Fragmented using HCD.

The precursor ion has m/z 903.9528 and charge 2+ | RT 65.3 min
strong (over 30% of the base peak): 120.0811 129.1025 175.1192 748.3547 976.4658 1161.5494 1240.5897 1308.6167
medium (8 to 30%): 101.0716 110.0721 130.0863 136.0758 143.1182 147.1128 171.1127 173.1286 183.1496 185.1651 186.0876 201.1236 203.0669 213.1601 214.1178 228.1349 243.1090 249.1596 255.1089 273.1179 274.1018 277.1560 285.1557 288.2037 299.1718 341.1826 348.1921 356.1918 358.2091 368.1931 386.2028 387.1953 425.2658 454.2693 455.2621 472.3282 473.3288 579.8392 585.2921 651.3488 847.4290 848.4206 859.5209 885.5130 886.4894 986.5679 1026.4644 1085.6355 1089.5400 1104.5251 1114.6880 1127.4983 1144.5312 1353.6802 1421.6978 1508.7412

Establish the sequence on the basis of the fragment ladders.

The precursor at m/z 903.9528, charge 2+, has a neutral mass of 1805.891 Da.

y ions in order from the C-terminus, measured from water plus a proton (19.018):
y1 175.1192: +156.1014 = R
y2 288.2037: +113.0845 = L/I
y3 425.2658: +137.0621 = H
y4 585.2921: +160.0263 = C(+57.02)
y5 748.3547: +163.0626 = Y
y6 847.4290: +99.0743 = V
y7 976.4658: +129.0368 = E
y8 1104.5251: +128.0593 = Q
y9 1161.5494: +57.0243 = G
y10 1308.6167: +147.0673 = F
y11 1421.6978: +113.0811 = L/I
y12 1508.7412: +87.0434 = S
Remainder from the last y ion to MH+: 298.16 = residues not identified by this step

b series (read from the N-terminus; start 1.007, a proton):
b2 171.1127: +170.1054 = possibly A + V, or G + L/I
b3 299.1718: +128.0591 = Q
b4 386.2028: +87.0310 = S

Partial sequence: [gap 170.1054]QSLFGQEVYC(cam)HLR. L = Leu or Ile.

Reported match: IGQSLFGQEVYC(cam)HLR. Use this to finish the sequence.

170.1054 = IG (calculated 170.106)
Its calculated mass is 1805.888 Da, and the precursor gives 1805.891.

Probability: 0.99
Fragment annotation: Imm-Q = 101.0716, Imm-H = 110.0721, Imm-F = 120.0811, Imm-Y = 136.0758, a2 = 143.1182, b2 = 171.1127, int(SL-CO) = 173.1286, y1 = 175.1192, int(GQ) = 186.0876, int(SL) = 201.1236, int(GQS-H2O) = 255.1089, int(GQS) = 273.1179, y2 = 288.2037, b3 = 299.1718, int(SLF) = 348.1921, a4 = 358.2091, b4-H2O = 368.1931, b4 = 386.2028, y3 = 425.2658, y4 = 585.2921, y5 = 748.3547, y6 = 847.4290, y7 = 976.4658, y8 = 1104.5251, y9-NH3 = 1144.5312, y9 = 1161.5494, y10 = 1308.6167, y11 = 1421.6978, y12 = 1508.7412